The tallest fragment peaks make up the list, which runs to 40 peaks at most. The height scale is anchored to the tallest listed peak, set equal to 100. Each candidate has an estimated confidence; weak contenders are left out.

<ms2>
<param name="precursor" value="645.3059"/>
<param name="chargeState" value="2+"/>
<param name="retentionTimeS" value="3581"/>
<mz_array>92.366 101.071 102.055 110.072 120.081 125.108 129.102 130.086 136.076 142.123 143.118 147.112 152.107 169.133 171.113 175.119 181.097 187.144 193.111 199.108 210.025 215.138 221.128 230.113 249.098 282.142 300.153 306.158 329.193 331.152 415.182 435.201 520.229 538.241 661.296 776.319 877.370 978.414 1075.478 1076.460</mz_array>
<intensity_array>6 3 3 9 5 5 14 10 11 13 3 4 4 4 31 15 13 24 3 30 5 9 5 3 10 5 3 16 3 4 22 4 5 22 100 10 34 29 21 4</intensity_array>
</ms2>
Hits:
1. LTPTTDPEEMR, near certain, 99%
Modified residues: none
Theoretical neutral mass: 1288.5969 Da
Backbone bonds with an ion: 8 of 10
Protein's organism: Glycine max
Observed mass: 1288.597 Da
Residues whose order the peaks leave open: L1-T2, P7-E8
What each peak is:
y1 +R: 175.12
y2 +M: 306.16
y3 +E: 435.20
y5 +PE: 661.30
y5 2+: 331.15
y6 +D: 776.32
y7 +T: 877.37
y8 +T: 978.41
y9 +P: 1075.48
y9 2+: 538.24
b2 +LT: 215.14
a2: 187.14
int(TP-CO): 171.11
int(TP-H2O): 181.10
int(TP): 199.11
int(TPT-H2O): 282.14
int(TPT): 300.15
int(PTTD): 415.18
imm E: 102.06

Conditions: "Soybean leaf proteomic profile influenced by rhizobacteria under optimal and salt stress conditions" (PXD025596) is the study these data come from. This one is from Glycine max. Experimental condition: material: leaf; setting: growth chamber, vermiculite; time: 28 days after planting. The protease used was trypsin. Which instrument? Q Exactive HF.